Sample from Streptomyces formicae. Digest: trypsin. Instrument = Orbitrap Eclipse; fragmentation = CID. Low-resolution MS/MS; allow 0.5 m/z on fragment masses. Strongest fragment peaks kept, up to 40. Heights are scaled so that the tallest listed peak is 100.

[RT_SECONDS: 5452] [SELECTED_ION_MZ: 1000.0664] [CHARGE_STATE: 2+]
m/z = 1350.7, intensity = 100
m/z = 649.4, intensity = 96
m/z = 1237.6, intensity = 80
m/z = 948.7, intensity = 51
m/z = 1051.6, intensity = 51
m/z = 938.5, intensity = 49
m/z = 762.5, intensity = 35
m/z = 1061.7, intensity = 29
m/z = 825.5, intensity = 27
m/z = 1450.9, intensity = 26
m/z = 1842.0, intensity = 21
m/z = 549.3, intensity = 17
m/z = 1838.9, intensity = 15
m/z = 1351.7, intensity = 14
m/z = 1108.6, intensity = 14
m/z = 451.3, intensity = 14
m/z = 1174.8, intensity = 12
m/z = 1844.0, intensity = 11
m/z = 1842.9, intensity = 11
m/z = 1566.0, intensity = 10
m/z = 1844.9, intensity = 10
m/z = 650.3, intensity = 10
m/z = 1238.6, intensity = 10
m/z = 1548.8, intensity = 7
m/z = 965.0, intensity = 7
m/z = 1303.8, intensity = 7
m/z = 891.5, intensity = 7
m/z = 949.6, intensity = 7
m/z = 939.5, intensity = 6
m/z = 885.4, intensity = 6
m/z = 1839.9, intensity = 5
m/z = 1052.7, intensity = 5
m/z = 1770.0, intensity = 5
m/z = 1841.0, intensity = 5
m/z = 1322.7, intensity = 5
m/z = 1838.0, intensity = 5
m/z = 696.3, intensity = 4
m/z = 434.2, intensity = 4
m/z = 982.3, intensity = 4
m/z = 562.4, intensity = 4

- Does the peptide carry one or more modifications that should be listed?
  The answer is yes: a TMTpro tag on the N-terminus and a TMTpro tag on K12.

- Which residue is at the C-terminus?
  That is lysine (K).

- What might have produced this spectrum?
  [+304.2071]-EDFEILGELPTK[+304.2071]
How sure: high

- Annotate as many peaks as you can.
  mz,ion
451.3,y1
649.4,y3
762.5,y4
891.5,y5
948.7,y6
1061.7,y7
1174.8,y8
1303.8,y9
1450.9,y10
1566.0,y11
434.2,b1
549.3,b2
696.3,b3
825.5,b4
938.5,b5
1051.6,b6
1108.6,b7
1237.6,b8
1350.7,b9
1322.7,a9
650.3,y3 iso1
939.5,b5 iso1
949.6,y6 iso1
1052.7,b6 iso1
1238.6,b8 iso1
1351.7,b9 iso1

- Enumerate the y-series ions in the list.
  y1, y3, y4, y5, y6, y7, y8, y9, y10 and y11.

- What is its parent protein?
  Alanine--tRNA ligase (alaS, A0A291Q3J4), residues 215 to 226.